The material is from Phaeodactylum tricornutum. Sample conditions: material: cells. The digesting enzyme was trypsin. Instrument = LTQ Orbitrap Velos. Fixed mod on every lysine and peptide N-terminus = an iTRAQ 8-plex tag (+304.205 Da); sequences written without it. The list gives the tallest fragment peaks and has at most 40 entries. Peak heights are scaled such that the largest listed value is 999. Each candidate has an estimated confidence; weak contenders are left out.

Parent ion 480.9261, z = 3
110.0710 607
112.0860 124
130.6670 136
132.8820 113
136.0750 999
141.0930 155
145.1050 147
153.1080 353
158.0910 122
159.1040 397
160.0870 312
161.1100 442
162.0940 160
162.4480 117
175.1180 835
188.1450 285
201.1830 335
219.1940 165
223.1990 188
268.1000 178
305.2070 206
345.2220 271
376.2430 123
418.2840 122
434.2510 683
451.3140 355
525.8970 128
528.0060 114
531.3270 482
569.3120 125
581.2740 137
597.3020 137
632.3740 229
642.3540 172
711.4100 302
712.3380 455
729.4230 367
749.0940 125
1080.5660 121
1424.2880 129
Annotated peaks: y1 +R at 175.12 | y3 +AV at 345.22 | y5 +SV at 531.33 | y6 +T at 632.37 | y7 +P at 729.42 | b1 +E at 434.25 | b3 +YD at 712.34 | y1-NH3 at 158.09 | y7-H2O at 711.41 | a2 at 569.31 | immonium R-NH3 at 112.09 | immonium Y at 136.08
Potential peptides:
- EYDPTSVAVR [almost certain, 99%]
Elemental formula: C56[13C]7H101N16[15N]O21
Calculated monoisotopic mass: 1439.7563 Da
Mass error: +0.1 ppm
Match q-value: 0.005
Protein's organism: Phaeodactylum tricornutum